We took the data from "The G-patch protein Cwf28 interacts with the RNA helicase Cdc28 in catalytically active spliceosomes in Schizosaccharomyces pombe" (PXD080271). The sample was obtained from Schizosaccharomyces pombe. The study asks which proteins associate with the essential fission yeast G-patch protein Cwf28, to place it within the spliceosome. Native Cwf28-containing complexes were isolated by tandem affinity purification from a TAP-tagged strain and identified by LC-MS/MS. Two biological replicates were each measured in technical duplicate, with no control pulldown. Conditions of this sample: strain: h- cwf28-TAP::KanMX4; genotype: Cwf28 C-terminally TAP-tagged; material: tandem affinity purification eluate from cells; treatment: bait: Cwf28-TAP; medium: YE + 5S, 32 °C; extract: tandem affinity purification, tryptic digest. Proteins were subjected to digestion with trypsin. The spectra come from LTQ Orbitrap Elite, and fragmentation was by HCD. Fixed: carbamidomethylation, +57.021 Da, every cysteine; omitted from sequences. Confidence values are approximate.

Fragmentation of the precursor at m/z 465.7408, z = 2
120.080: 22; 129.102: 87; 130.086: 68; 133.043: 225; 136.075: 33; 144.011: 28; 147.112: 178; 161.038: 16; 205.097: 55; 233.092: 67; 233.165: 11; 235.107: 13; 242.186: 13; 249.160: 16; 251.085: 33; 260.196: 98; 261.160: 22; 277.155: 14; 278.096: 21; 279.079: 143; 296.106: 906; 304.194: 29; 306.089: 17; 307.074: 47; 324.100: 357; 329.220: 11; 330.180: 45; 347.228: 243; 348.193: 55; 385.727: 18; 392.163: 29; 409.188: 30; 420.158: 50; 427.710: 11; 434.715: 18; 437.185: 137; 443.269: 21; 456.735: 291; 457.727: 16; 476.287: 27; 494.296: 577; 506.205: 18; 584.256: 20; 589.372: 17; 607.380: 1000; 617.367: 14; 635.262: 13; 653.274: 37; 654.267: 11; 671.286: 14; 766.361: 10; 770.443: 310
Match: CYIFSLK
Confidence in the match: confident
Modifications: only the fixed ones | Elemental formula: C44H67N9O11S | Share of listed intensity explained: 89% | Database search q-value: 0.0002 | Neutral mass: 929.467 Da
Assigned peaks: 147.11 = y1, 260.20 = y2, 347.23 = y3, 494.30 = y4, 607.38 = y5, 304.19 = y5^2+, 770.44 = y6, 385.73 = y6^2+, 324.10 = b2, 437.19 = b3, 584.26 = b4, 671.29 = b5, 129.10 = y1-H2O, 130.09 = y1-NH3, 242.19 = y2-H2O, 329.22 = y3-H2O, 476.29 = y4-H2O, 589.37 = y5-H2O, 306.09 = b2-H2O, 653.27 = b5-H2O, 766.36 = b6-H2O, 133.04 = a1, 296.11 = a2, 409.19 = a3, 456.74 = prec-H2O^2+, 233.17 = internal-IF-CO, 235.11 = internal-FS, 249.16 = internal-YI-CO, 261.16 = internal-IF, 277.16 = internal-YI, 330.18 = internal-IFS-H2O, 348.19 = internal-IFS, 120.08 = F immonium, 136.08 = Y immonium